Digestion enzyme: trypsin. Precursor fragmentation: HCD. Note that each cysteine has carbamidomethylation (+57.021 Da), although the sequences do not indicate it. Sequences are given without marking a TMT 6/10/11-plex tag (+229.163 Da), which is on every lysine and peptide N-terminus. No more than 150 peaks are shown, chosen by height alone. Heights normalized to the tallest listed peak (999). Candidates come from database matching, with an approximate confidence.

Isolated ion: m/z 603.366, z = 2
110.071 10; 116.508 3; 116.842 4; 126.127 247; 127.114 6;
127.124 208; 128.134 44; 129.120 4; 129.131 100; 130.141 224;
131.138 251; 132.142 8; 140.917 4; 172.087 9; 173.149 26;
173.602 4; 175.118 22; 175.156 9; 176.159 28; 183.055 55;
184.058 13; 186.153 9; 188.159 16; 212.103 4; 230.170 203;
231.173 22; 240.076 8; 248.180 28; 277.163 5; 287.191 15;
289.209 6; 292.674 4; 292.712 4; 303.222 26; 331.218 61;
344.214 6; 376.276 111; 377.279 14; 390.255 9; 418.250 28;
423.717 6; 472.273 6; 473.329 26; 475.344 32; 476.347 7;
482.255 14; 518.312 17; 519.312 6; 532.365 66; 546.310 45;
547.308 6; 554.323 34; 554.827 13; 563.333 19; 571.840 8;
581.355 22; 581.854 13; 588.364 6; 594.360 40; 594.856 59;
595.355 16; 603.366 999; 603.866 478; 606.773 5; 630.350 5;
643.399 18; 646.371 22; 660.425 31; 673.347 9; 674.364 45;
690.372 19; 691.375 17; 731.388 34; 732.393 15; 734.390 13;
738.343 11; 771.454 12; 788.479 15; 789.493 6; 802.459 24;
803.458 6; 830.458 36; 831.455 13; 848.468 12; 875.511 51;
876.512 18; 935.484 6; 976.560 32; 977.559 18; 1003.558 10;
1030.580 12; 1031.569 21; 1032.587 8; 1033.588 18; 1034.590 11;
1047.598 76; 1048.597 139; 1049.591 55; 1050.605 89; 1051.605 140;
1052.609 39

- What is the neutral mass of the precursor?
  1204.717 Da, found by subtracting 1.00728 from the m/z and multiplying the difference by 2.

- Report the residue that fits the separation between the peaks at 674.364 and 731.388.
  It works out to 57.024, which fits glycine (G) (residue mass 57.021).

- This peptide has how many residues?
  7 residues in total.

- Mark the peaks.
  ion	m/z
y1	376.276
y2	475.344
y3	532.365
y4	660.425
y5	788.479
y6	875.511
b1	331.218
b2	418.250
b3	546.310
b4	674.364
b5	731.388
b6	830.458
y4-NH3	643.399
y5-NH3	771.454
a1	303.222
a2	390.255
a3	518.312
a4	646.371
a6	802.459
parent-H2O²⁺	594.360
parent-NH3²⁺	594.856
parent²⁺	603.366
cleaved tag	230.170
tag reporter	126.127
tag reporter	127.124
tag reporter	128.134
tag reporter	129.131
tag reporter	130.141
tag reporter	131.138
tag reporter iso1	132.142
cleaved tag iso1	231.173
y1 iso1	377.279
y2 iso1	476.347
a3 iso1	519.312
b3 iso1	547.308
parent-NH3²⁺ iso1	595.355
parent²⁺ iso1	603.866
b5 iso1	732.393
a6 iso1	803.458
b6 iso1	831.455
y6 iso1	876.512

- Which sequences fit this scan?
  TSQQGVK
How sure: very strong, 99%

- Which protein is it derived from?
  Latent-transforming growth factor beta-binding protein 1 (LTBP1, Q14766, Homo sapiens), residues 469 to 475 (not unique: other genes encoding it, 1).